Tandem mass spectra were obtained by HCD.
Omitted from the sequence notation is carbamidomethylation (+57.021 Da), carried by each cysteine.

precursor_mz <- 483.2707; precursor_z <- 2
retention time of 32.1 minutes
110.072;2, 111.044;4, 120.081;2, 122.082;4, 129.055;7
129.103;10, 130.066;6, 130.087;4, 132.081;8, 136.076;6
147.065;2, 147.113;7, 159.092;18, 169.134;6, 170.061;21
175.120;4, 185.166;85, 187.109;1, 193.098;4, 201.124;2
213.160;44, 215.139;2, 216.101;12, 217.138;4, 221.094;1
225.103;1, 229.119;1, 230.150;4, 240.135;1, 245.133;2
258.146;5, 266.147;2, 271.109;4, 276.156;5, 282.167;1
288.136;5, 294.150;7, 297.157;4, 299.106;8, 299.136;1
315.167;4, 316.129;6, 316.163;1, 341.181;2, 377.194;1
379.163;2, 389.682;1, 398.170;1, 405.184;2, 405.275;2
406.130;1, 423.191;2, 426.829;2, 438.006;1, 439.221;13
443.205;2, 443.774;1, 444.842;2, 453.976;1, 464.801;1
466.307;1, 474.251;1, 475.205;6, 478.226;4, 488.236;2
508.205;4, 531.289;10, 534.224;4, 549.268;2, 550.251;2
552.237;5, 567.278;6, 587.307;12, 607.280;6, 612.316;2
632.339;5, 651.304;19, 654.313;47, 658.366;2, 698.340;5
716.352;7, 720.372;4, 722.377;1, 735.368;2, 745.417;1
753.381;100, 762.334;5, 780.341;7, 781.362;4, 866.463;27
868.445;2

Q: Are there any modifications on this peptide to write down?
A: No modification to report.

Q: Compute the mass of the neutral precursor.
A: The value is 964.527 Da, the product of (m/z − 1.00728) and 2.

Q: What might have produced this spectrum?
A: VLVSQYEK
Conf.: 99%

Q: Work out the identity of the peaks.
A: [(129.103, "y1-18"), (130.087, "y1-17"), (136.076, "imm(Y)"), (147.113, "y1"), (185.166, "a2"), (187.109, "internal-VS"), (213.160, "b2"), (216.101, "internal-SQ"), (258.146, "y2-18"), (276.156, "y2"), (297.157, "internal-VSQ-18"), (315.167, "internal-VSQ"), (377.194, "y6^2"), (379.163, "internal-SQY"), (439.221, "y3"), (508.205, "internal-SQYE"), (549.268, "y4-18"), (550.251, "y4-17"), (567.278, "y4"), (654.313, "y5"), (735.368, "y6-18"), (753.381, "y6"), (866.463, "y7")]

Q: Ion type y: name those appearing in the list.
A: y1, y2, y3, y4, y5, y6 and y7.